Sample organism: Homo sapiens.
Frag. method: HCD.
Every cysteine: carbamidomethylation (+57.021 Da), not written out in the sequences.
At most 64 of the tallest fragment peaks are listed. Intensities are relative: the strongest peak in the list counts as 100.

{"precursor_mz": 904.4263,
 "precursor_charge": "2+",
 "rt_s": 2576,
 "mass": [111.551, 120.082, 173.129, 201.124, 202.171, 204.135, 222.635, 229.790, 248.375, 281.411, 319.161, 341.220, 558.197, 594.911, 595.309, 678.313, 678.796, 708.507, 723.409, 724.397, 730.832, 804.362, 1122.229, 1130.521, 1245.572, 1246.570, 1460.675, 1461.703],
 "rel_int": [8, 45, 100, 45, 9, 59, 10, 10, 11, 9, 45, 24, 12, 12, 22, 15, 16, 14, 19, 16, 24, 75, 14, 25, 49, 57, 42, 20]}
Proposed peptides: {"SIFSQDYEDKYLDGK": "very high"}
Molecular formula: C81H118N18O29
Share of listed intensity explained: 79%
Bonds covered: 8 of 14
Measured neutral mass: 1806.838 Da
Residues the ladder does not order: S1-I2, S4-Q5, Y7-D9, Y11-L12, G14-K15
Identified fragments:
mz,ion
120.082,imm F
173.129,a2+
201.124,b2+
204.135,y2+
319.161,y3+
595.309,y5+
678.313,b6+
678.796,y11-NH3++
723.409,y6+
730.832,y12++
804.362,y13++
1130.521,y9+
1245.572,y10+
1246.570,y10+ iso1
1460.675,y12+